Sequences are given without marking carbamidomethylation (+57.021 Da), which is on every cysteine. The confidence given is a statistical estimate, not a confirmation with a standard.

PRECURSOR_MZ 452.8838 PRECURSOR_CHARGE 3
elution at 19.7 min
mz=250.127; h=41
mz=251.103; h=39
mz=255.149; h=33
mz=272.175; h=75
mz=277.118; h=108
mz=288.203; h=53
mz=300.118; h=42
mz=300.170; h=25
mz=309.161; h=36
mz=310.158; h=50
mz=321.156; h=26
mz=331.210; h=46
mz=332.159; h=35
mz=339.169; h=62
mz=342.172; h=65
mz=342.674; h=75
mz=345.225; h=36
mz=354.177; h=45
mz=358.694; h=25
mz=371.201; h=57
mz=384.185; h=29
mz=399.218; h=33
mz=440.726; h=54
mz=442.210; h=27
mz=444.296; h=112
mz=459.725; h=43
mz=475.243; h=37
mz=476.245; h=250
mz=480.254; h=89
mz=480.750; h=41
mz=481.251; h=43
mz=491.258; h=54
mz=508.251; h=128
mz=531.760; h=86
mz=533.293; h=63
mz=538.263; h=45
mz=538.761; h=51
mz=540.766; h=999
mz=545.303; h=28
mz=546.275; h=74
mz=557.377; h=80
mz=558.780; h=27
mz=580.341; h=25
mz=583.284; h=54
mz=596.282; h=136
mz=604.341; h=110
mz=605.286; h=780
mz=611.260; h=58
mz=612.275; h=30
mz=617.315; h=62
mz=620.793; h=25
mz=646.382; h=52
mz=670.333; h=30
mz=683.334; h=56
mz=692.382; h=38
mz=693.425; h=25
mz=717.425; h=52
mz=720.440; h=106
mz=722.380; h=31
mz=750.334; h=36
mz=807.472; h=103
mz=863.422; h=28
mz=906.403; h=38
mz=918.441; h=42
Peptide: FEEALRCFER, probability 99%
Modified residues: only the fixed ones | Calculated monoisotopic mass: 1355.6292 Da | Precursor mass error: +0.3 ppm | Matched intensity: 49% | Bond coverage: 6 of 9 | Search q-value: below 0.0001 | Precursor neutral mass: 1355.630 Da
Identified fragments: 540.766 = y8++; 605.286 = y9++; 476.245 = y7++; 596.282 = y9-H2O++; 277.118 = b2; 531.760 = y8-H2O++; 611.260 = y4; 440.726 = y6++; 750.334 = y5-NH3; 384.185 = y5++; 863.422 = y6-NH3
Likely co-fragmented peptide: KGQGPDFDYLHAHYR, charge 4, m/z 451.72; its peaks: 371.201 = b4; 475.243 = y3; 546.275 = y4; 583.284 = b6; 683.334 = y5

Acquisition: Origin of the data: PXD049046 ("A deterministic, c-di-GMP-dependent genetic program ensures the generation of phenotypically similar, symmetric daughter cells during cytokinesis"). The sample was obtained from Myxococcus xanthus. Recorded for this sample: material: cells; treatment: biotin 100 µM and cephalexin 35 µg/ml; time: 4 h; medium: 1% CTT liquid medium; extract: streptavidin enrichment of biotinylated proteins, on-bead tryptic digest. Protease used: trypsin. The instrument in this experiment was Orbitrap Exploris 480; ions were fragmented by HCD.